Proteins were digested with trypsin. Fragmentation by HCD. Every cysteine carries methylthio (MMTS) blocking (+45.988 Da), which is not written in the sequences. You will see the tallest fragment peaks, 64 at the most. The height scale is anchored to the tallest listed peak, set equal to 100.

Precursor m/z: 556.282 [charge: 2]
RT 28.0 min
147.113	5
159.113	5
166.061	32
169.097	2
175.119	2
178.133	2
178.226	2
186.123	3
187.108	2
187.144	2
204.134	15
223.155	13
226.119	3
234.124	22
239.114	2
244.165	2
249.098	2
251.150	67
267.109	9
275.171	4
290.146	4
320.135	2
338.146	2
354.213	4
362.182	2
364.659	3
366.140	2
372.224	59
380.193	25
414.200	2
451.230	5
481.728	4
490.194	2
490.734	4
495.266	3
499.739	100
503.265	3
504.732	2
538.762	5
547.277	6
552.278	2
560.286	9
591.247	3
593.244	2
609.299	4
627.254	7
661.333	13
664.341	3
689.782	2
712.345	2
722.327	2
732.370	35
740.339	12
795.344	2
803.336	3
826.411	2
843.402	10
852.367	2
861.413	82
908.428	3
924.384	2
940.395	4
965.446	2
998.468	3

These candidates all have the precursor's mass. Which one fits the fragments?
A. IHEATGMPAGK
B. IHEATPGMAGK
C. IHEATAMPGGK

Best fit: A
Matching the b and y ions to the spectrum gives 19 for A, 15 for B and 14 for C.

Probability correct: 99%
Peak annotations: 499.739 = y10²⁺ | 861.413 = y9 | 251.150 = b2 | 372.224 = y4 | 732.370 = y8 | 380.193 = b3 | 204.134 = y2 | 223.155 = a2 | 661.333 = y7 | 740.339 = b7 | 843.402 = y9-H2O | 560.286 = y6 | 267.109 = int. HE | 547.277 = precursor-H2O²⁺ | 451.230 = b4 | 147.113 = y1 | 354.213 = y4-H2O | 275.171 = y3 | 490.734 = y10-H2O²⁺ | 609.299 = b6 | 998.468 = y10 | 503.265 = y5 | 186.123 = y2-H2O | 226.119 = int. PAG | 908.428 = b9 | 722.327 = b7-H2O | 362.182 = b3-H2O | 338.146 = int. HEA | 552.278 = b5 | 187.108 = y2-NH3 | 712.345 = a7 | 249.098 = int. HE-H2O | 239.114 = int. HE-CO | 320.135 = int. HEA-H2O | 169.097 = int. PA | 965.446 = b10